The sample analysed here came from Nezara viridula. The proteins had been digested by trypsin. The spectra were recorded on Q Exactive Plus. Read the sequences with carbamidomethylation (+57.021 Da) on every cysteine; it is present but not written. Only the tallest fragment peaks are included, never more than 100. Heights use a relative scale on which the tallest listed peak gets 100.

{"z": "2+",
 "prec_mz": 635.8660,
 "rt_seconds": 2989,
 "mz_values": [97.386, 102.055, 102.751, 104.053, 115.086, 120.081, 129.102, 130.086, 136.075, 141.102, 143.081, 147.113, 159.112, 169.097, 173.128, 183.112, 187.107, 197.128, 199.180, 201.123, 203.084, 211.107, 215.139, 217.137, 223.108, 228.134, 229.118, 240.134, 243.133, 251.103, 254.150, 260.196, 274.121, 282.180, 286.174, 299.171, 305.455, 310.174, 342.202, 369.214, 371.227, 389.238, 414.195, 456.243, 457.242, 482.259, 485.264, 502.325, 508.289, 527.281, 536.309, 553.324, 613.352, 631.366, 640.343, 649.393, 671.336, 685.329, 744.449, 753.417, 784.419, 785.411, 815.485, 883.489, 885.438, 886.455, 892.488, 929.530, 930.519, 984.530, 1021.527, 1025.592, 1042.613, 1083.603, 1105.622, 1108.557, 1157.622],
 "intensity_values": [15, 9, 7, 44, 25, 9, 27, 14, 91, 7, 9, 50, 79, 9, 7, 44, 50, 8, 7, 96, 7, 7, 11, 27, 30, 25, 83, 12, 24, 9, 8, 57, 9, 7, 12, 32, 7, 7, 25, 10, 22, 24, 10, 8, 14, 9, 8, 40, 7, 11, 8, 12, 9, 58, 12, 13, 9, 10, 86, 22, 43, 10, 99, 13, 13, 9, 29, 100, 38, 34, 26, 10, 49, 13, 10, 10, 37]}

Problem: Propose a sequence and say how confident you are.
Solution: NLIDLAELEIK 0.90; or NLIDALELEIK 0.10

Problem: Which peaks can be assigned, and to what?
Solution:
102.055 immonium E
129.102 y(1)-H2O
130.086 y(1)-NH3
147.113 y(1)
211.107 b(2)-NH3
228.134 b(2)
260.196 y(2)
342.202 internal-LID
371.227 y(3)-H2O
389.238 y(3)
456.243 b(4)
457.242 y(8)-NH3 2+
485.264 internal-ELEI
502.325 y(4)
613.352 y(5)-H2O
631.366 y(5)
815.485 y(7)
930.519 y(8)
1025.592 y(9)-H2O

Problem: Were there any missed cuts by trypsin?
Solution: It has none.

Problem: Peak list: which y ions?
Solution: y1, y2, y3, y4, y5, y7 and y8.

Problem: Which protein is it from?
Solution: Sorting nexin (NEZAVI_LOCUS6031, A0A9P0MD89), residues 372 to 382.

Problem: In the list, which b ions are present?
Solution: b2 and b4.